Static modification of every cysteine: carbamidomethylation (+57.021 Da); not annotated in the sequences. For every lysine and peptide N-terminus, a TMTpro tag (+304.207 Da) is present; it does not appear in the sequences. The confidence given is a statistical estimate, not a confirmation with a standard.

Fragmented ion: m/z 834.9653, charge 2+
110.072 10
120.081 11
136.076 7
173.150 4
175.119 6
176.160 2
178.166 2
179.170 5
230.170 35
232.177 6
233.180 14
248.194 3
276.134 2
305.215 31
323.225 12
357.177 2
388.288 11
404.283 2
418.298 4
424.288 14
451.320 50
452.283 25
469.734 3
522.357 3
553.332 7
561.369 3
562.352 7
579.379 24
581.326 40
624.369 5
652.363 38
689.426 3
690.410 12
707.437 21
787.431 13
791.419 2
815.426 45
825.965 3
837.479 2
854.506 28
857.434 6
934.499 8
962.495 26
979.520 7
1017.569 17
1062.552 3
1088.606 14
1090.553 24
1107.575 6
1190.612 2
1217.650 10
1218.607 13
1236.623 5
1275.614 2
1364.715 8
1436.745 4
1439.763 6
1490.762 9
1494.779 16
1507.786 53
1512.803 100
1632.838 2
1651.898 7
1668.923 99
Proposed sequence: FEAYFQQK (prob. 99%)
Backbone bonds with an ion: 7 of 7; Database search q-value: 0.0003; Organism: Python bivittatus; Observed mass: 1667.916 Da; Residues the ladder does not order: none
Ion assignments: y1 at 451.320; y2 at 579.379; y3 at 707.437; y4 at 854.506; y5 at 1017.569; y6 at 1088.606; y7 at 1217.650; b1 at 452.283; b2 at 581.326; b3 at 652.363; b4 at 815.426; b5 at 962.495; b6 at 1090.553; b7 at 1218.607; y2-H2O at 561.369; y2-NH3 at 562.352; y3-H2O at 689.426; y3-NH3 at 690.410; y4-NH3 at 837.479; a1 at 424.288; a2 at 553.332; a3 at 624.369; a4 at 787.431; a5 at 934.499; a6 at 1062.552; a7 at 1190.612; parent-H2O++ at 825.965; parent at 1668.923; internal FQ at 276.134; immonium F at 120.081; immonium Y at 136.076; whole tag at 305.215

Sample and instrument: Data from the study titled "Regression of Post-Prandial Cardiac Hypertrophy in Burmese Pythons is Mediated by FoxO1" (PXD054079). Sample species: Python bivittatus. Enzyme: trypsin. The spectra were recorded on Q Exactive HF-X. Processing: isotope clusters collapsed and converted to charge 1; other peaks left as measured.